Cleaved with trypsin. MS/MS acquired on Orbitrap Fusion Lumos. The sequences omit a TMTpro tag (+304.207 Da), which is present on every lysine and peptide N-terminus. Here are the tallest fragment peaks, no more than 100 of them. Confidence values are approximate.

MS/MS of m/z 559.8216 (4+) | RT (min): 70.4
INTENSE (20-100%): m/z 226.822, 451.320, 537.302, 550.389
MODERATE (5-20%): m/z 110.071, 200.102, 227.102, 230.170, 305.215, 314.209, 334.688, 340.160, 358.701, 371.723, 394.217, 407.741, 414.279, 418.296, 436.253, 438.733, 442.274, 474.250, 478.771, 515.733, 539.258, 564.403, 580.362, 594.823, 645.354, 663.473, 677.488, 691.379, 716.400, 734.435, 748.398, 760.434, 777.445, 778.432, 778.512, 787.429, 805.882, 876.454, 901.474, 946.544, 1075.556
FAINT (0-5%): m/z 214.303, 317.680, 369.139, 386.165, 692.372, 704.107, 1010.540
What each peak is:
intact tag 305.22
internal PGGQ 340.16
internal GNVD 386.17
b1 436.25
y1 451.32
b2 537.30
internal PGGQAQ 539.26
y2 550.39
y3 663.47
b4 691.38
b5 748.40
b6 876.45
b8 1075.56
Sequences that fit:
1. MTPGGQAQIGNVDLVK	99%
PTMs: only the fixed ones | Formula: C85[13C]14H168N22[15N]4O29S | Mass error: +1.4 ppm | Measured neutral mass: 2235.257 Da | Order taken from the database: P3-G4, A7-Q8, I9-D13